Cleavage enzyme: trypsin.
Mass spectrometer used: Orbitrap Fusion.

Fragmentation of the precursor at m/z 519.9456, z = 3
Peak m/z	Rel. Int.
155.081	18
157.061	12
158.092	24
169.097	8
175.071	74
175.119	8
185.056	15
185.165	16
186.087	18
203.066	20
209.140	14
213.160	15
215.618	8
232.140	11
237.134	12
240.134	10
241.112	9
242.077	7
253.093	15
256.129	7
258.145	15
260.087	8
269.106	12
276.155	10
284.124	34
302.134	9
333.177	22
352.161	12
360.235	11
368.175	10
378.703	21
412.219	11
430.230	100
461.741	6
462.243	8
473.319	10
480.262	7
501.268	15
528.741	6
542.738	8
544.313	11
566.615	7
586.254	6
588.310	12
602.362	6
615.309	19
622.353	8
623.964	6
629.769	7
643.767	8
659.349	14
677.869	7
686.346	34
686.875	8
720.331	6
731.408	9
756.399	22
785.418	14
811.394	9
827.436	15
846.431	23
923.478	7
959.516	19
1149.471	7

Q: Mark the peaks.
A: 158.092 [a2] | 175.119 [y1] | 186.087 [b2] | 232.140 [y2] | 360.235 [y3] | 473.319 [y4] | 480.262 [y8++] | 544.313 [y9++] | 602.362 [y5] | 622.353 [y11++] | 677.869 [y12-H2O++] | 686.875 [y12++] | 731.408 [y6] | 846.431 [y7] | 959.516 [y8]

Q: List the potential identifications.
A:
1) NAEGVKIDEELKGR [0.99]
Probably co-isolated: LVAPAGVDAAR (2+), giving 213.160 [b2] | 588.310 [y6] | 659.349 [y7] | 756.399 [y8] | 827.436 [y9]